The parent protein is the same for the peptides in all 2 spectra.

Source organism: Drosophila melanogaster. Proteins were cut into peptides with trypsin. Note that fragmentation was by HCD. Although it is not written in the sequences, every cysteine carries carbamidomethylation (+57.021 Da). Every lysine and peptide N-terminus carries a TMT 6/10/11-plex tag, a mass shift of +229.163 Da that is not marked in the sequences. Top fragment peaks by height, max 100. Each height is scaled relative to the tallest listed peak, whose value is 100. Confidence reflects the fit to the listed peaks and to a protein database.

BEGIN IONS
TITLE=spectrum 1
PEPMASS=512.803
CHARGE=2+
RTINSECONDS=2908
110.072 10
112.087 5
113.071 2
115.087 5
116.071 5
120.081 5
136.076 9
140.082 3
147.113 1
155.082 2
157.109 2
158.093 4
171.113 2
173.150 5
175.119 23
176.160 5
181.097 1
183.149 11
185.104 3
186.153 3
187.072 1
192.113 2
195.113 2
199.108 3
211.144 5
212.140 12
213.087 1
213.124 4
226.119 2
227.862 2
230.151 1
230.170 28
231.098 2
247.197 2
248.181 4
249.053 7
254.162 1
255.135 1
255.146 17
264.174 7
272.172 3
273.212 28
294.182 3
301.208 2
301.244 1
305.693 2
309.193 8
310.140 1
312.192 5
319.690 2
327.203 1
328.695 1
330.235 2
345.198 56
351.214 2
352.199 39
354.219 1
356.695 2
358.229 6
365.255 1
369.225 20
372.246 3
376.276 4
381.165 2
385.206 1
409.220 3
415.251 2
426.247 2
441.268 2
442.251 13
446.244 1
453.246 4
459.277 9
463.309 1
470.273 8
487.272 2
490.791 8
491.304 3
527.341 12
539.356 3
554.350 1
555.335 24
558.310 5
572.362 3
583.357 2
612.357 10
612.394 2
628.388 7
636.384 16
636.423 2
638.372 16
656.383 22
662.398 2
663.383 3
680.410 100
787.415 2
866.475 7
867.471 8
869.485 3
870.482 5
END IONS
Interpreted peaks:
112.087 Imm-R-17
157.109 y1-18
158.093 y1-17
171.113 int(TP-28)
175.119 y1
181.097 int(TP-18)
183.149 int(PI-28)
195.113 int(PP)
199.108 int(TP)
211.144 int(PI)
230.170 intact tag
254.162 y2-18
255.146 y2-17
272.172 y2
294.182 int(PIT-18)
312.192 int(PIT)
345.198 b1
351.214 y3-18
352.199 y3-17
369.225 y3
442.251 b2
453.246 y4-17
470.273 y4
527.341 a3
555.335 b3
583.357 y5
628.388 a4
638.372 b4-18
656.383 b4
662.398 y6-18
663.383 y6-17
680.410 y6
Peptide matches: {"DPITPPR": "almost certain"}

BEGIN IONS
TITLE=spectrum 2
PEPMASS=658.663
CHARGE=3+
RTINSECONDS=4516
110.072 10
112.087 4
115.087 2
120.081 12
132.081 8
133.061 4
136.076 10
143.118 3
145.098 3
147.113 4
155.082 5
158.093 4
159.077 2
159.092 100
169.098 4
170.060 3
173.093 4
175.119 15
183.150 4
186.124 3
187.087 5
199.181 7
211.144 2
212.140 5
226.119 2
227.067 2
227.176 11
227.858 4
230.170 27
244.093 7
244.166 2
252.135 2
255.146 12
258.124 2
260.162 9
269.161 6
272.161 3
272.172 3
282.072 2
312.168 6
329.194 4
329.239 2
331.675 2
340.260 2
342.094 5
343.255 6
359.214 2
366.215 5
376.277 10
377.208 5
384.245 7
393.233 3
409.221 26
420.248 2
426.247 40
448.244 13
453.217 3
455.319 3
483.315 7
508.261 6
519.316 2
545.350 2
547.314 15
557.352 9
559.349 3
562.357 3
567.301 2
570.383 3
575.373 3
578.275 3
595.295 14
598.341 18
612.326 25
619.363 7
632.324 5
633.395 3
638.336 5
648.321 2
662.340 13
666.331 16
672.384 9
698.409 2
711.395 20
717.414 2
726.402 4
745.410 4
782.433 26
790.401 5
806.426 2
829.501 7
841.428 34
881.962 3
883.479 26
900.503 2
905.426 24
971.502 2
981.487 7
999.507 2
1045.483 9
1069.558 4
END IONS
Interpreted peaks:
112.087 Imm-R-17
145.098 int(TA-28)
155.082 int(PG)
158.093 y1-17
159.092 Imm-W
173.093 int(TA)
175.119 y1
230.170 intact tag
244.093 int(DQ)
252.135 int(PGP)
255.146 y2-17
272.161 int(TAV)
272.172 y2
312.168 y3-17
329.194 y3
377.208 b1
384.245 b2-64
409.221 y4-17
420.248 a2
426.247 y4
448.244 b2
483.315 b3-64
519.316 a3
547.314 b3
595.295 y5-17
598.341 b4-64
612.326 y5
662.340 b4
711.395 y6
726.402 b5-64
782.433 y7
790.401 b5
841.428 b6-64
883.479 y8
905.426 b6
1069.558 y9
Peptide matches: {"M(ox)AVDQDWTAVWPGPR": "almost certain"}

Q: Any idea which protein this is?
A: LD06441p (mRpS35, Q9VZX6).

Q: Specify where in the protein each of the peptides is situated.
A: DPITPPR (62-68), MAVDQDWTAVWPGPR (72-86).

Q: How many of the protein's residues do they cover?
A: The coverage comes to 22 of 326 residues, or 7%.